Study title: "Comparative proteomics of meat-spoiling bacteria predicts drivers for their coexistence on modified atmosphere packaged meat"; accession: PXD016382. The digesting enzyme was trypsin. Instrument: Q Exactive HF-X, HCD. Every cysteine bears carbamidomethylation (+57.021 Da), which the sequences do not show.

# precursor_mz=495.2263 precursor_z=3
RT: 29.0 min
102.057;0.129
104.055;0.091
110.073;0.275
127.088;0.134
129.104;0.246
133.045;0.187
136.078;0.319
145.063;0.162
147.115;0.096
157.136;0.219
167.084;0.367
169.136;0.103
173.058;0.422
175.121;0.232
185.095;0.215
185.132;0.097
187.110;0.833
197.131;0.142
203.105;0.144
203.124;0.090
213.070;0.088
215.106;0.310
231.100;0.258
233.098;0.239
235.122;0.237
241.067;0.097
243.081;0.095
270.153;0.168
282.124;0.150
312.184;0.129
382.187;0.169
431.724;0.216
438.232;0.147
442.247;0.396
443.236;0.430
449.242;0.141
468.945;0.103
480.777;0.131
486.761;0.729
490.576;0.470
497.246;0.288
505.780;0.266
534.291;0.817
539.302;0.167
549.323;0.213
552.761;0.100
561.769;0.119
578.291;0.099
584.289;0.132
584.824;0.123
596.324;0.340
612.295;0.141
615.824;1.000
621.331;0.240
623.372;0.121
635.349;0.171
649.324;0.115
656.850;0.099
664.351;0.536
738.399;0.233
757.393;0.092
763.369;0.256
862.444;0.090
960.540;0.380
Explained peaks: 175.121 is y1, 312.184 is y2, 449.242 is y3, 578.291 is y4, 649.324 is y5, 763.369 is y6, 382.187 is y6^2, 862.444 is y7, 431.724 is y7^2, 497.246 is y8^2, 561.769 is y9^2, 612.295 is y10^2, 552.761 is y9-H2O^2, 243.081 is b2-H2O, 102.057 is a1, 233.098 is a2, 104.055 is immonium M, 110.073 is immonium H
Proposed peptide: EMTEMVNAEHHR, almost certain
Elemental formula: C59H94N20O21S2 | Calculated monoisotopic mass: 1482.6344 Da | Mass error: +15.3 ppm | Explained intensity: 19% | Backbone bonds with an ion: 10 of 11 | Observed mass: 1482.657 Da